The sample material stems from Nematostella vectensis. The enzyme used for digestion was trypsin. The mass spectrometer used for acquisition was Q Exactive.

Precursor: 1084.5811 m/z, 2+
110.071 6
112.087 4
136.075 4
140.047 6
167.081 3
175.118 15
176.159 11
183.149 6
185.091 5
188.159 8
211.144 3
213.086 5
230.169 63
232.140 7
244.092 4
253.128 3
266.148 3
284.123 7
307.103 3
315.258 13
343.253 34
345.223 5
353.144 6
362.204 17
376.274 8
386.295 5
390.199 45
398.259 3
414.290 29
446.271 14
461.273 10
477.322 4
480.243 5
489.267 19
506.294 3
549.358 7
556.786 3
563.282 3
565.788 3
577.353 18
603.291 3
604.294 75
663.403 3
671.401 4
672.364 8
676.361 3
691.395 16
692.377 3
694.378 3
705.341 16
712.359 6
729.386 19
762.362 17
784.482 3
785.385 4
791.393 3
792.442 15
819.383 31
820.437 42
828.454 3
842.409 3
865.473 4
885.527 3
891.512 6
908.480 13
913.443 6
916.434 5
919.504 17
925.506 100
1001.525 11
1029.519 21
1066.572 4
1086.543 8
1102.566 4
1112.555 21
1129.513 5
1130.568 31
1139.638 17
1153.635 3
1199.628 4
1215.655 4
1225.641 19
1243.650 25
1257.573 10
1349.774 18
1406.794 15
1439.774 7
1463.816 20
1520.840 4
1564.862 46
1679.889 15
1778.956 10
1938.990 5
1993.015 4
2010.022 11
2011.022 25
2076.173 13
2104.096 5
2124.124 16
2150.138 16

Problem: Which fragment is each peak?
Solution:
  175.118 y1
  232.140 y2
  345.223 y3
  446.271 y4
  672.364 y6
  729.386 y7
  828.454 y8
  925.506 y9
  1139.638 y11
  1349.774 y13
  1406.794 y14
  1463.816 y15
  1564.862 y16
  1679.889 y17
  1778.956 y18
  390.199 b1
  489.267 b2
  604.294 b3
  705.341 b4
  762.362 b5
  819.383 b6
  916.434 b7
  1029.519 b8
  1130.568 b9
  1243.650 b10
  1439.774 b12
  712.359 y7-NH3
  908.480 y9-NH3
  1112.555 b9-H2O
  1225.641 b10-H2O
  362.204 a1
  461.273 a2
  791.393 a6
  1001.525 a8
  1102.566 a9
  1215.655 a10
  183.149 int(PI-CO)
  211.144 int(PI)
  284.123 int(GPE)
  480.243 int(PVGPE)
  112.087 Imm-R-NH3
  230.169 cleaved tag

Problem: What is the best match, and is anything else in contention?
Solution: (tmt)-C(cam)VDTGGPITIPVGPETLGR 99%

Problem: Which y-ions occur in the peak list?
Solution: y1, y2, y3, y4, y6, y7, y8, y9, y11, y13, y14, y15, y16, y17 and y18.